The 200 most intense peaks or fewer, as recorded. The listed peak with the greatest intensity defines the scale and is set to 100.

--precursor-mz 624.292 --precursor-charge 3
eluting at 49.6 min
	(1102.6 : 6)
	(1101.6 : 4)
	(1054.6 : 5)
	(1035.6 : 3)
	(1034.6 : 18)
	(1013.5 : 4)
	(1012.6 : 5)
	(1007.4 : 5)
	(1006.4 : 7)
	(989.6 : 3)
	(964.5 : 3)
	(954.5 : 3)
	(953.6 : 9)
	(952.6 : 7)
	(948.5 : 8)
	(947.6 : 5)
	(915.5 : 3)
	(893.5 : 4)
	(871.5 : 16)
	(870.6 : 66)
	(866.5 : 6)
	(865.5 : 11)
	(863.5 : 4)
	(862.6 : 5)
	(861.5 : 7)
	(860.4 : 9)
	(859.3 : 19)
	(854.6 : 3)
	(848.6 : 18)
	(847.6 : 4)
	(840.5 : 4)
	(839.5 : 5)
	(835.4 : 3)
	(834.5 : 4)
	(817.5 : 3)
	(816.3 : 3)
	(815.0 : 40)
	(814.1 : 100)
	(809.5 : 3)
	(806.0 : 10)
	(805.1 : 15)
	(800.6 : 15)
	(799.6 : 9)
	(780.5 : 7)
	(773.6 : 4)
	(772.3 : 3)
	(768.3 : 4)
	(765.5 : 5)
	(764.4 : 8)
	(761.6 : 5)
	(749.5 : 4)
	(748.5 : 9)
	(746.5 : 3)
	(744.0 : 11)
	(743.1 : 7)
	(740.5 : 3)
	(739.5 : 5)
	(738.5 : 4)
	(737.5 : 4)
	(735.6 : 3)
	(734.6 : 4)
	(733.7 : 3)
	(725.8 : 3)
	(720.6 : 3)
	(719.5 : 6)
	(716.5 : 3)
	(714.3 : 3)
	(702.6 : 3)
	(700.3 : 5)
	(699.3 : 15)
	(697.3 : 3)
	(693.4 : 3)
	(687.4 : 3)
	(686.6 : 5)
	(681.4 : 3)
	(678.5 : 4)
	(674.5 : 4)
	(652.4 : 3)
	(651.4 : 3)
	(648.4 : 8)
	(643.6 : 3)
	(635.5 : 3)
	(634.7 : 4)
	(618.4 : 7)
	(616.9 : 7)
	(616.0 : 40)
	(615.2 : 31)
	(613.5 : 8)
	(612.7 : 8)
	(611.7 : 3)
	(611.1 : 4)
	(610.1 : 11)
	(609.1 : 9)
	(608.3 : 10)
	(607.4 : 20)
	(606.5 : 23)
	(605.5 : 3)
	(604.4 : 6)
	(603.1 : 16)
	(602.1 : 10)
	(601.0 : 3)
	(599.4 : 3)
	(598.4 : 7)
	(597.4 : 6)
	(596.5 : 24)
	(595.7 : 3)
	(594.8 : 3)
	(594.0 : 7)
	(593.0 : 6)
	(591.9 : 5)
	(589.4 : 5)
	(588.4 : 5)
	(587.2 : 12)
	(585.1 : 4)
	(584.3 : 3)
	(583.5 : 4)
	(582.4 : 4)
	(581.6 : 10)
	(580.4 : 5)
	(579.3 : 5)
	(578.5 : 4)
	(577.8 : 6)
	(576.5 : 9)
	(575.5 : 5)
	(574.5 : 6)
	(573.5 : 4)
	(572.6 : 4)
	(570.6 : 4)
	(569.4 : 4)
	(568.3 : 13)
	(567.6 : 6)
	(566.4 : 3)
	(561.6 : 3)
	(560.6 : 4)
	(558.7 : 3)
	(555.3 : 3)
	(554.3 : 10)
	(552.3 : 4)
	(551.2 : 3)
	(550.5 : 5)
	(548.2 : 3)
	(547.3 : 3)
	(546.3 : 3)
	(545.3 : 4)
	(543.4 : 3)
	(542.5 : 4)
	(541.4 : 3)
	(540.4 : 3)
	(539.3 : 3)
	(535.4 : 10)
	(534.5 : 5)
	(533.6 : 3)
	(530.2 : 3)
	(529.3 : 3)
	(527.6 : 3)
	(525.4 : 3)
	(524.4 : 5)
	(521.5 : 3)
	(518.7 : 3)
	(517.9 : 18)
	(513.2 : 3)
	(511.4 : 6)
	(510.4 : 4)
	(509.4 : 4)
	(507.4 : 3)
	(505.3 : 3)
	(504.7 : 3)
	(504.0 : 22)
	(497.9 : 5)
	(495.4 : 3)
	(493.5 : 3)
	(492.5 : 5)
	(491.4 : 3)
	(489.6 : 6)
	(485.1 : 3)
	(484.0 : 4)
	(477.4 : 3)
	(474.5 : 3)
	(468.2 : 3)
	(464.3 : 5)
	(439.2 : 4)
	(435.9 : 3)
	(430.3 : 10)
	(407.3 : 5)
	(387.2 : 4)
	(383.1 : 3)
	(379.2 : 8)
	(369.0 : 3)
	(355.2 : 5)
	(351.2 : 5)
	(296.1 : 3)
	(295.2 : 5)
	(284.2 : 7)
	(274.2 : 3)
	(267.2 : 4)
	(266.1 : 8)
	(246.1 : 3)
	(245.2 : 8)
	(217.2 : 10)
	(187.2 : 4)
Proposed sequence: MLMKFLTFC(+57.02)MEYEK
Reliability: very strong, 99%
Mods: carbamidomethylation on C9
Calculated mass: 1869.8537 Da
Share of listed intensity explained: 27%
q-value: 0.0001
Measured neutral mass: 1869.854 Da
Identified fragments:
a(2): 217.2
b(2): 245.2
y(6)++: 430.3
y(3): 439.2
y(7)++: 504.0
y(8)++: 554.3
y(4): 568.3
y(4) isotope: 569.4
b(9)++: 587.2
y(5): 699.3
y(5) isotope: 700.3
y(11)++: 748.5
b(6): 764.4
y(12)-H2O++: 805.1
y(12)++: 814.1
y(6): 859.3
y(6) isotope: 860.4
b(7): 865.5
b(7) isotope: 866.5
y(13)++: 870.6
y(7): 1006.4
y(7) isotope: 1007.4
b(8): 1012.6
b(8) isotope: 1013.5

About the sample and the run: Conditions of this sample: run type: standard; material: synthetic tryptic peptide pool. Spectra from Orbitrap Fusion ETD, fragmentation method CID. Low-resolution MS/MS; allow 0.5 m/z on fragment masses. The sample consists of synthetic peptides.